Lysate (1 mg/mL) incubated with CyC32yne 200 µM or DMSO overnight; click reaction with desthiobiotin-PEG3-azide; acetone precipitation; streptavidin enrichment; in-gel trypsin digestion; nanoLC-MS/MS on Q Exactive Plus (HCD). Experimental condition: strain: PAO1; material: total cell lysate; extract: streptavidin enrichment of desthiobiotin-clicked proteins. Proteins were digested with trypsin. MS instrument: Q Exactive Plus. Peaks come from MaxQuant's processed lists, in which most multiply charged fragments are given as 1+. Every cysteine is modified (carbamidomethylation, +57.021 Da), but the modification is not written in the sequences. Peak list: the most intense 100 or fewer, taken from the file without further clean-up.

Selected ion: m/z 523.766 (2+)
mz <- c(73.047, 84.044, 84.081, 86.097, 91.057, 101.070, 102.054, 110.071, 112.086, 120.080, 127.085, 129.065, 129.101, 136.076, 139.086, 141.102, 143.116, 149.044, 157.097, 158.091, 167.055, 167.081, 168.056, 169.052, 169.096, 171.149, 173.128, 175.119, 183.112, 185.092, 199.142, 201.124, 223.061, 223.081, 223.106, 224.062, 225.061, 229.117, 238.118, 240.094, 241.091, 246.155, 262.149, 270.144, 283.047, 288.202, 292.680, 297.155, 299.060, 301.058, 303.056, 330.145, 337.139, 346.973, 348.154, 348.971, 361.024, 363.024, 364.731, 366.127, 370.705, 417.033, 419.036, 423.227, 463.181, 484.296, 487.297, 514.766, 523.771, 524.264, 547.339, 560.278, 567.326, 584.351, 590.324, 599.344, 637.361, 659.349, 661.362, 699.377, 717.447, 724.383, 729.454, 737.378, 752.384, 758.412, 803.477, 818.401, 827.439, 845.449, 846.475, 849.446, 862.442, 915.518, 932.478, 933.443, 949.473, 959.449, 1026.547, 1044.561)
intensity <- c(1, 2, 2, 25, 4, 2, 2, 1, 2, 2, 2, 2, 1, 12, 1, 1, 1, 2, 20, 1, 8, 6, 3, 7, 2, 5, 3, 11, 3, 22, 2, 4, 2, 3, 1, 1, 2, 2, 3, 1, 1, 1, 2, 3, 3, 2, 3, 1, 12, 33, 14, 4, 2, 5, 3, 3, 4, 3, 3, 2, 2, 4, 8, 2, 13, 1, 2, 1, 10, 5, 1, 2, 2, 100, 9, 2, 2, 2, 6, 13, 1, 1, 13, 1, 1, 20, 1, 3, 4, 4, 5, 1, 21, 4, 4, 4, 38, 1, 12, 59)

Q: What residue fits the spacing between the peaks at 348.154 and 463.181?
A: Gap: 115.027 | Match: aspartate (D) | Residue mass: 115.027

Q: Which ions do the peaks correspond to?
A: 175.12: y1 +R, 288.20: y2 +L, 487.30: y4 +AQ, 584.35: y5 +P, 292.68: y5++, 699.38: y6 +D, 862.44: y7 +Y, 949.47: y8 +S, 185.09: b2 +PS, 348.15: b3 +Y, 463.18: b4 +D, 158.09: y1-NH3, 567.33: y5-NH3, 167.08: b2-H2O, 330.15: b3-H2O, 157.10: a2, 514.77: p-H2O++, 141.10: internal-PA-CO, 169.10: internal-PA, 297.16: internal-PAQ, 366.13: internal-SYD, 84.04: immonium Q-NH3, 86.10: immonium L/I, 101.07: immonium Q, 112.09: immonium R-NH3, 136.08: immonium Y

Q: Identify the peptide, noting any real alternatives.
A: PSYDPAQLR
Certainty: high, 99%

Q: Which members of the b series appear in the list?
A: b2, b3 and b4.